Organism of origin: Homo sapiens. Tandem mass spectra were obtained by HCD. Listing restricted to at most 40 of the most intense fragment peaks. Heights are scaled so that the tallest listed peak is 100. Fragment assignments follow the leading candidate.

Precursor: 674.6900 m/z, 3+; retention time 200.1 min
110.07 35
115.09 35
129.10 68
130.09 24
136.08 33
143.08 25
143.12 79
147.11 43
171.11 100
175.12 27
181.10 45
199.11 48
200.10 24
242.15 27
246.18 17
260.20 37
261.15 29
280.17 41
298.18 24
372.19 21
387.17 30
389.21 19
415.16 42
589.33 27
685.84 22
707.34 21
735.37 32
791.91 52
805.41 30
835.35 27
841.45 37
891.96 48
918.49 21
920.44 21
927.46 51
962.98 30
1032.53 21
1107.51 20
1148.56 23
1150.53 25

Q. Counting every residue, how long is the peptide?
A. A total of 19 residues.

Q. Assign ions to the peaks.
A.
imm. H 110.07
a2 115.09
y1-H2O 129.10
y1-NH3 130.09
b2 143.08
y1 147.11
y2 261.15
int(PTV-H2O) 280.17
int(PTV) 298.18
y3-NH3 372.19
y3 389.21
y5 589.33
y12^2 685.84
y13^2 735.37
y14^2 791.91
y7 805.41
y15^2 841.45
y16^2 891.96
y8 918.49
y9 1032.53

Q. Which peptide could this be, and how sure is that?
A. AAPTVIVSNHNLTDTVQNK
How sure: high, 99%